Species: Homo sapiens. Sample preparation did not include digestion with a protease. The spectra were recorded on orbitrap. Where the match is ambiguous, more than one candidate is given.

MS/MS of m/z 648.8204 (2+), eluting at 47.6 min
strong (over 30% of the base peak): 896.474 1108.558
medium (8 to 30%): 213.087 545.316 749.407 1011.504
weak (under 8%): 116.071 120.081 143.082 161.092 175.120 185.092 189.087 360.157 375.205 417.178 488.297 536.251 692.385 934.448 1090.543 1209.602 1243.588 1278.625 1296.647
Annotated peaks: [(175.120, "y1 +R"), (488.297, "y4 +GQK"), (545.316, "y5 +G"), (692.385, "y6 +F"), (749.407, "y7 +G"), (375.205, "y7²⁺"), (896.474, "y8 +F"), (1011.504, "y9 +D"), (1108.558, "y10 +P"), (1209.602, "y11 +T"), (189.087, "b2 +ST"), (1090.543, "y10-H2O"), (161.092, "a2"), (185.092, "PD-CO internal"), (213.087, "PD internal"), (360.157, "PDF internal"), (417.178, "PDFG internal"), (120.081, "immonium F")]
Peptide matches:
1. STPDFGFGGQKR (0.99)
Modifications: none | Formula: C57H85N17O18 | Calculated mass: 1295.6258 Da | Mass error: +0.3 ppm | Share of listed intensity explained: 92% | Cleavages seen: 9 of 11 | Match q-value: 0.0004 | From protein: Far upstream element-binding protein 2 (KHSRP, Q92945) | Location: 99-110 | Precursor neutral mass: 1295.626 Da